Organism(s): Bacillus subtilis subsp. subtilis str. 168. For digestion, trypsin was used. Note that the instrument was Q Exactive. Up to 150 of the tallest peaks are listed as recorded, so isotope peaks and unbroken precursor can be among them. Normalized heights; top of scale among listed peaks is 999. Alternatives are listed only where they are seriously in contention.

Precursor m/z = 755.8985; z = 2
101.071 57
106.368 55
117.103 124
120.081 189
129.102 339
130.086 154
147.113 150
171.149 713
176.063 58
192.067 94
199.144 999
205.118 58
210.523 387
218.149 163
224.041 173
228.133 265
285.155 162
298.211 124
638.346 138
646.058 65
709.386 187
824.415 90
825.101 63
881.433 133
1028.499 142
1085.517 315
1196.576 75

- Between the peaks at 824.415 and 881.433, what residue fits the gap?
  Gap: 57.018 | Match: glycine (G) | Residue mass: 57.021

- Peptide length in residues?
  Number of residues: 15.

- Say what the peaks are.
  147.11: y1, 218.15: y2, 638.35: y6, 709.39: y7, 824.42: y8, 881.43: y9, 1028.50: y10, 1085.52: y11, 199.14: b2, 298.21: b3, 129.10: y1-H2O, 130.09: y1-NH3, 171.15: a2, 228.13: int VQ, 285.16: int VQG, 101.07: imm. Q, 120.08: imm. F

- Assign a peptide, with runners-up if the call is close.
  VVVQGFGN(deam)AGSYLAK
Match confidence: high

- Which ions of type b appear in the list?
  b2 and b3.

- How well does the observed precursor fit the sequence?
  theoretical_mz=755.8986; error=-0.2 ppm.

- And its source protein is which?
  Cryptic catabolic NAD-specific glutamate dehydrogenase GudB (gudB, P50735), residues 227 to 241.

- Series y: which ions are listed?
  y1, y2, y6, y7, y8, y9, y10 and y11.